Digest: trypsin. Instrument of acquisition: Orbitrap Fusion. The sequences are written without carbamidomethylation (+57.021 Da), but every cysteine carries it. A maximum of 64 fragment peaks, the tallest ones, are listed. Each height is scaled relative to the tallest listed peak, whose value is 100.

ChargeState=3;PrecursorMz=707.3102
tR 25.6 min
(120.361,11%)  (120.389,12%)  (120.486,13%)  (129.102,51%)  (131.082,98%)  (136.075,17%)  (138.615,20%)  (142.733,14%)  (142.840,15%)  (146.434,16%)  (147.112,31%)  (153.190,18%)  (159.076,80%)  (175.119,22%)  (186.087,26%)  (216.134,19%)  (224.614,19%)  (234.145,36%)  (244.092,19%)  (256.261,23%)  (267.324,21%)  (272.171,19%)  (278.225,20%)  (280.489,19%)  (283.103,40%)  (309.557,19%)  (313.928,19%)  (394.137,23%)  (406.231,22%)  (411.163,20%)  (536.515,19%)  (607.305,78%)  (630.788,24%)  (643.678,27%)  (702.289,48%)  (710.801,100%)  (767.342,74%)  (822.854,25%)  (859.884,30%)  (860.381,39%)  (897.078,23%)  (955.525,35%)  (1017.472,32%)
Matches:
  SAENGQICNECHLSNTASK, probability 0.99
PTMs: only the fixed ones | Chemical formula: C82H134N28O34S2 | Monoisotopic mass: 2118.9059 Da | Cleavages seen: 10 of 18 | Neutral mass: 2118.909 Da
Fragment assignments: 129.10 -> y1-H2O | 131.08 -> a2 | 147.11 -> y1 | 159.08 -> b2 | 186.09 -> internal GQ | 216.13 -> y2-H2O | 234.15 -> y2 | 244.09 -> internal EN | 406.23 -> y4 | 607.31 -> y6 | 630.79 -> y11 2+ | 702.29 -> y12-NH3 2+ | 710.80 -> y12 2+ | 767.34 -> y13 2+ | 822.85 -> y14-NH3 2+ | 859.88 -> y15 2+ | 860.38 -> y15 2+ iso1 | 1017.47 -> y9